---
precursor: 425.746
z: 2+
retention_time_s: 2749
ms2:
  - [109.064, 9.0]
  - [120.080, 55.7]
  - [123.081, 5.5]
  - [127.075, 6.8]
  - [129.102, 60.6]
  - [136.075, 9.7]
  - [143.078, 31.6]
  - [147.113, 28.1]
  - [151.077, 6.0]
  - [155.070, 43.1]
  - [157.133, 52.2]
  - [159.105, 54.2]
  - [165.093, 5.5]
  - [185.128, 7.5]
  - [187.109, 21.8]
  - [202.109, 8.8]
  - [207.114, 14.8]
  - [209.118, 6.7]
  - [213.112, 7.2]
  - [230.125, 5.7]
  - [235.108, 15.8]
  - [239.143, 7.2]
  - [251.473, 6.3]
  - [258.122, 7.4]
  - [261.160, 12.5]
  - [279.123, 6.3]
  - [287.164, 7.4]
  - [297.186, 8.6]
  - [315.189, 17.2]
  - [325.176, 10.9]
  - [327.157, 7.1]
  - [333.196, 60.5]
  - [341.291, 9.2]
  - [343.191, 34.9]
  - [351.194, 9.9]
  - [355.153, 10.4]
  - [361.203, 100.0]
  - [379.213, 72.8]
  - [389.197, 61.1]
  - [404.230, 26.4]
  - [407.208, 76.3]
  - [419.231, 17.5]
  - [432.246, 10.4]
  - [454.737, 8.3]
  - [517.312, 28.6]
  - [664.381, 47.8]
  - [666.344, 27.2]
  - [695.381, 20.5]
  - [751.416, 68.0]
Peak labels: y1 = 147.113; y2 = 333.196; y3 = 404.230; y4 = 517.312; y5 = 664.381; y6 = 751.416; b2 = 187.109; y1-H2O = 129.102; int. SFLA = 419.231; immonium F = 120.080
Call: VSFLAWK, 99%
Mods: none; Chemical formula: C43H63N9O9; Intensity explained: 34%; Bond coverage: 6 of 6; Observed mass: 849.477 Da; Stretches of unproven order: none

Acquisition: Proteolysis: trypsin.